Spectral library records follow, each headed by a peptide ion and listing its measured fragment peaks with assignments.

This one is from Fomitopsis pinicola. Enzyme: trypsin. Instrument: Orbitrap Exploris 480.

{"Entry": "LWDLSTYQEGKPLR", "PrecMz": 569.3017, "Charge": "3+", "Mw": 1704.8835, "mz": [120.081,129.103,132.080,136.076,141.102,159.093,175.119,196.078,201.123,205.507,226.539,226.571,235.144,272.175,385.253,589.807,590.321,647.346,699.405,796.283,827.474,943.137,990.548,1091.579,1178.609], "intensity": [26,17,11,37,40,22,12,8,10,9,100,30,12,21,23,13,12,12,13,11,14,8,14,13,12], "ann": ["","","","imm(Y)","","imm(W)","y1","","","","","","","a2","y3","y10 2+","","","y6","","y7","","y8","y9","y10"]}
Estimated confidence: 99%